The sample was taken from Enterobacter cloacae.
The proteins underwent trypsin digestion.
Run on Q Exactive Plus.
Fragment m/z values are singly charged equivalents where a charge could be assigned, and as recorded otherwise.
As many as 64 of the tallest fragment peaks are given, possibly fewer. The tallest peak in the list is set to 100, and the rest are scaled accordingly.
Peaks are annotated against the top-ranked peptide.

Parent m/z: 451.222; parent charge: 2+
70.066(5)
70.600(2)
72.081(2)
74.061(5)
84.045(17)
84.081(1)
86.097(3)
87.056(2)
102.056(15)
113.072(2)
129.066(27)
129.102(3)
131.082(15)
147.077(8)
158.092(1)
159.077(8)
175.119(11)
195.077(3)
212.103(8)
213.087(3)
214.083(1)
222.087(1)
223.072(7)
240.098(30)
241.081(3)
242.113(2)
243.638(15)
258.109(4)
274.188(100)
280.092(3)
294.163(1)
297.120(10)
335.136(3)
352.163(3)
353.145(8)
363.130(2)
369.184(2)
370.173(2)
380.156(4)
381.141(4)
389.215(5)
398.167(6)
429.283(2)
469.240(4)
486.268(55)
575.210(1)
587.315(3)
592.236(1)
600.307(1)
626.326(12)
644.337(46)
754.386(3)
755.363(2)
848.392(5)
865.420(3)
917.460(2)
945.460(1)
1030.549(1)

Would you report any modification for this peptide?
Nope.

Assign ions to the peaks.
175.119 -> y1 +R | 274.188 -> y2 +V | 389.215 -> y3 +D | 486.268 -> y4 +P | 243.638 -> y4^2 | 587.315 -> y5 +T | 294.163 -> y5^2 | 644.337 -> y6 +G | 258.109 -> b2 +EQ | 158.092 -> y1-17 | 469.240 -> y4-17 | 626.326 -> y6-18 | 754.386 -> y7-18 | 755.363 -> y7-17 | 240.098 -> b2-18 | 241.081 -> b2-17 | 297.120 -> b3-18 | 398.167 -> b4-18 | 102.056 -> a1 | 131.082 -> int. GT-28 | 159.077 -> int. GT | 213.087 -> int. PD | 70.066 -> imm. P | 72.081 -> imm. V | 74.061 -> imm. T | 84.045 -> imm. E-18

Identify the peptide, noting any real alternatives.
EQGTPDVR (99%)

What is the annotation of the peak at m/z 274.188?
m/z 274.188 is assigned as y2, that is, the last 2 residues (VR), charge 1+.

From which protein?
Deoxyribose-phosphate aldolase (deoC, A0A6S5K3D7), residues 103 to 110; it is shared, with other genes numbering 1.

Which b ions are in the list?
b2.

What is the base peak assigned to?
That's y2 at m/z 274.188, in other words the last 2 residues (VR), charge 1+.